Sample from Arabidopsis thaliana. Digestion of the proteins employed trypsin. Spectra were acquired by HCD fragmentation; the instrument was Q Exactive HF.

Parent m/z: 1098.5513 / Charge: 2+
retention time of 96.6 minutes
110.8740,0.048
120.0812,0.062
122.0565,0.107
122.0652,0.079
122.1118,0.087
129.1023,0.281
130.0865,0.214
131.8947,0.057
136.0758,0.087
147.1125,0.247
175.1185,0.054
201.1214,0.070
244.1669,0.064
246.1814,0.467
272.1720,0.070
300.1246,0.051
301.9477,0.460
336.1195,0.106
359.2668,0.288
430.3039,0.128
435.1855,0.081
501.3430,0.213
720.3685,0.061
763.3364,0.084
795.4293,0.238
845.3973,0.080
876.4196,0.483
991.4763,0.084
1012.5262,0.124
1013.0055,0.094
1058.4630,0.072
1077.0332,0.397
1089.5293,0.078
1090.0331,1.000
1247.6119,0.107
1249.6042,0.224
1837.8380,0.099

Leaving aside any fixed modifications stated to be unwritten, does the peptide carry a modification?
Yes, the following: carbamylation on the N-terminus.

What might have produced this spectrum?
1) (carb)-EYVGDRLPEFSETEAALVK (very likely)

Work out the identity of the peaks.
[(147.1125, "y(1)"), (246.1814, "y(2)"), (359.2668, "y(3)"), (430.3039, "y(4)"), (501.3430, "y(5)"), (795.4293, "y(14)++"), (1012.5262, "y(18)++"), (336.1195, "b(2)"), (435.1855, "b(3)"), (763.3364, "b(6)"), (876.4196, "b(7)"), (1249.6042, "b(10)"), (1837.8380, "b(16)"), (129.1023, "y(1)-H2O"), (130.0865, "y(1)-NH3"), (1089.5293, "precursor-H2O++"), (1090.0331, "precursor-NH3++"), (120.0812, "Imm-F"), (136.0758, "Imm-Y")]

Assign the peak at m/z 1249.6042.
The ion b(10) accounts for m/z 1249.6042: the first 10 residues (EYVGDRLPEF), charge 1+.

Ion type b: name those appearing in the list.
b2, b3, b6, b7, b10 and b16.